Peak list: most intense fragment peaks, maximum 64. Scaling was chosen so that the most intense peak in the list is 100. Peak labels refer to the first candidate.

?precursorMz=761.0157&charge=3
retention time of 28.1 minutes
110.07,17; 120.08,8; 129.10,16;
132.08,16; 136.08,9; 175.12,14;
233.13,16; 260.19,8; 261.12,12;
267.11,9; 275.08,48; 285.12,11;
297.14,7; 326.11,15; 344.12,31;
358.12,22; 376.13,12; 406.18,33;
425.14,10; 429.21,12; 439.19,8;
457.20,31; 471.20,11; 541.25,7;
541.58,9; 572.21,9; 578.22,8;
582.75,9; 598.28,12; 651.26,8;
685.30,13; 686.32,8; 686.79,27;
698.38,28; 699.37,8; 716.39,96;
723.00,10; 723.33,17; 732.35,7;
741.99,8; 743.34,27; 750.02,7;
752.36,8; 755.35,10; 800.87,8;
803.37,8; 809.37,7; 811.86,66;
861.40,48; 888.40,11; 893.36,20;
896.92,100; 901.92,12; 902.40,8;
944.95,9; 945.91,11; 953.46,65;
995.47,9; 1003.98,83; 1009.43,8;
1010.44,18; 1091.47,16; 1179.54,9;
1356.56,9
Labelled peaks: 175.12 y1, 406.18 y3, 893.36 y7, 582.75 y9 2+, 686.79 y11 2+, 743.34 y12 2+, 811.86 y13 2+, 861.40 y14 2+, 896.92 y15 2+, 953.46 y16 2+, 1003.98 y17 2+, 723.00 y18 3+, 275.08 b2, 376.13 b3, 888.40 y15-NH3 2+, 944.95 y16-NH3 2+, 995.47 y17-NH3 2+, 358.12 b3-H2O, 471.20 b4-H2O, 755.35 prec-NH3 3+, 110.07 H immonium, 723.33 y18 3+ isotope
Candidates, best first:
1. NC(cam)TIAVHIAHRDWEGDAC(cam)R (99%)
Chemical formula: C94H145N33O30S2; Matched intensity: 54%; Observed mass: 2280.025 Da; Order not shown by the fragments: A9-H10, R11-D12, W13-D16, A17-C18

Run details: Fragmentation was carried out by HCD. No biological sample was used; the peptides were synthesised.